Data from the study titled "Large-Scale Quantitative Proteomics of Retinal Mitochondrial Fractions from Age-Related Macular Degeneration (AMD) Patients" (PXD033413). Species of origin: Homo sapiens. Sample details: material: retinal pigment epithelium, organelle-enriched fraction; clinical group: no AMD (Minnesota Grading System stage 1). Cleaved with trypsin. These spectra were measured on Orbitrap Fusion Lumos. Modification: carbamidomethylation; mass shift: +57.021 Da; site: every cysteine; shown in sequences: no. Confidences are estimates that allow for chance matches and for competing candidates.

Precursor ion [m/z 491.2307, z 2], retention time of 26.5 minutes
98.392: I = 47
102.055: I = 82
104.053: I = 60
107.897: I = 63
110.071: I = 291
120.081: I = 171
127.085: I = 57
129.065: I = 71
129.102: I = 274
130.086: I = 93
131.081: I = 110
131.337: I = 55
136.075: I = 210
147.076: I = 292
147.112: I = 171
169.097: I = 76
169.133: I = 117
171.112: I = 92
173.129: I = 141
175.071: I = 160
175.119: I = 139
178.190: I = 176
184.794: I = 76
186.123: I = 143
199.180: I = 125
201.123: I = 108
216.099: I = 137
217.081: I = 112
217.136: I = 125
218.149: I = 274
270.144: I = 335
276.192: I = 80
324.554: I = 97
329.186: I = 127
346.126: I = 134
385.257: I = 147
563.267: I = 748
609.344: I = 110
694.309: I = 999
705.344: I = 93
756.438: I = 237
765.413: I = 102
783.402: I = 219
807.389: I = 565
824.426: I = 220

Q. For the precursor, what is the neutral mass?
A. 980.447 Da, where the mass equals 2 times (m/z − 1.00728).

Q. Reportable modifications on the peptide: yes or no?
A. No, there is none to report.

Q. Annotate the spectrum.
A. 147.112 y1, 218.149 y2, 563.267 y5, 694.309 y6, 807.389 y7, 175.071 b2, 129.102 y1-H2O, 130.086 y1-NH3, 201.123 y2-NH3, 270.144 b3-H2O, 147.076 a2, 217.081 internal-SE, 346.126 internal-SEE, 102.055 E immonium, 104.053 M immonium

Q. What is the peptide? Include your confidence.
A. SSLMSEEAK (0.99)